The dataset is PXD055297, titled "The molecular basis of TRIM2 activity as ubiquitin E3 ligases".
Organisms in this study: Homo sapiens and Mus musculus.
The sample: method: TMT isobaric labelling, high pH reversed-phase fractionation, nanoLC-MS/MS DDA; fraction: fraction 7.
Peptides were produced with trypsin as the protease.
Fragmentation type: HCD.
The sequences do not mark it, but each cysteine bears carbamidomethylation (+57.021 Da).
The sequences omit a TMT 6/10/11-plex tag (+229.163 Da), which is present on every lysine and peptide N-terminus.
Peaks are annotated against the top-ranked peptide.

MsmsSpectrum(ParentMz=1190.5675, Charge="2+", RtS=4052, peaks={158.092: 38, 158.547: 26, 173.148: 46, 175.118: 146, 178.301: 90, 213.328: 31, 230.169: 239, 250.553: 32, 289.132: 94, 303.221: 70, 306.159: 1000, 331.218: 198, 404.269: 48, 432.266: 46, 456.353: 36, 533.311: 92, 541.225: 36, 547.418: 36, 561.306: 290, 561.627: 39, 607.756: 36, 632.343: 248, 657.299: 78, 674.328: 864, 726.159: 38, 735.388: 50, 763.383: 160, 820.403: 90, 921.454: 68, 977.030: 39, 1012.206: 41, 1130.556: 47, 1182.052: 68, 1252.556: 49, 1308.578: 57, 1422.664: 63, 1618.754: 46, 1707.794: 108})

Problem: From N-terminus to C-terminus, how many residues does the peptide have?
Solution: Residues: 22.

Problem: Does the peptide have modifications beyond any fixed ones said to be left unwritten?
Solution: None.

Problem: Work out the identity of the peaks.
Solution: 175.118 y1 +R, 306.159 y2 +M, 674.328 y6, 331.218 b1 +T, 432.266 b2 +T, 561.306 b3 +E, 632.343 b4 +A, 763.383 b5 +M, 820.403 b6 +G, 921.454 b7 +T, 1308.578 b12, 158.092 y1-NH3, 289.132 y2-NH3, 657.299 y6-NH3, 303.221 a1, 404.269 a2, 533.311 a3, 735.388 a5, 1182.052 prec-NH3++, 230.169 cleaved tag

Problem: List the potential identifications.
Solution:
  TTEAMGTGSGEGLLGDGPVDMR 0.99

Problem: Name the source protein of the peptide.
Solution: Transcriptional repressor p66 alpha (Gatad2a, Q8CHY6, Mus musculus), residues 61 to 82.

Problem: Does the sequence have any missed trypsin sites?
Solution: Missed sites: 0.

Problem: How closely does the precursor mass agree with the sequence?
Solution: The calculated m/z is 1190.5697, so the error is -1.9 ppm.